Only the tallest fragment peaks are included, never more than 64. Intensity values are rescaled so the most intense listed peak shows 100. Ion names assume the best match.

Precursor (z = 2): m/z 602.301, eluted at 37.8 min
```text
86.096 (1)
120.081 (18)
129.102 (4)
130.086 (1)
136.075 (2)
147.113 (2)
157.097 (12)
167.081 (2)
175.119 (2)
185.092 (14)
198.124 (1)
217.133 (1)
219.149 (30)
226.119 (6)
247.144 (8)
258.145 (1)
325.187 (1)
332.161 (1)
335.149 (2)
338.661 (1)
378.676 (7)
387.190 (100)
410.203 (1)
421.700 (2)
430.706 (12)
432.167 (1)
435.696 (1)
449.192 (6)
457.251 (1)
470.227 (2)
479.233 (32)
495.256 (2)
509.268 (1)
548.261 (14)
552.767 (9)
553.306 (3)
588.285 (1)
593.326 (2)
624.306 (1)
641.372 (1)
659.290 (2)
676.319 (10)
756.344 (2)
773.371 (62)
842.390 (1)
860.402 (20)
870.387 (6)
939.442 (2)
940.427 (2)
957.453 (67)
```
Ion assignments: 175.12 [y1] | 335.15 [y2] | 449.19 [y3] | 548.26 [y4] | 676.32 [y5] | 338.66 [y5^2] | 773.37 [y6] | 387.19 [y6^2] | 860.40 [y7] | 430.71 [y7^2] | 957.45 [y8] | 479.23 [y8^2] | 552.77 [y9^2] | 247.14 [b2] | 432.17 [y3-NH3] | 659.29 [y5-NH3] | 756.34 [y6-NH3] | 378.68 [y6-NH3^2] | 842.39 [y7-H2O] | 421.70 [y7-H2O^2] | 939.44 [y8-H2O] | 940.43 [y8-NH3] | 470.23 [y8-H2O^2] | 219.15 [a2] | 157.10 [PS-CO internal] | 167.08 [PS-H2O internal] | 185.09 [PS internal] | 198.12 [PQ-CO internal] | 226.12 [PQ internal] | 325.19 [PQV internal] | 332.16 [FPS internal] | 410.20 [PSPQ internal] | 509.27 [PSPQV internal] | 120.08 [imm(F)]
Sequence: VFPSPQVNC(+57.02)R
Chance of being right: 0.99
Modified residues: carbamidomethylation on C9; Calculated monoisotopic mass: 1202.5866 Da; Intensity explained: 93%; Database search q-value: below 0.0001; Source protein: Sulfoquinovosyl transferase sqd2 (KIW84_034248, A0A9D4XY39); Organism: Pisum sativum; Order taken from the database: none

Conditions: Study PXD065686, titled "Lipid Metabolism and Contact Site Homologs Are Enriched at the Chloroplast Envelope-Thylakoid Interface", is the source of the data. Species sampled: Lathyrus oleraceus. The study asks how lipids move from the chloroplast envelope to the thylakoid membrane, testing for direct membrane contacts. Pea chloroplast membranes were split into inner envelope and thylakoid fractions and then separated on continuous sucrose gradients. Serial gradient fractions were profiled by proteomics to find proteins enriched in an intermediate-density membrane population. Conditions of this sample: material: chloroplast membrane fraction; extract: sucrose gradient membrane fraction, in-gel tryptic digest. Protease used: trypsin. The instrument in this experiment was Orbitrap Eclipse.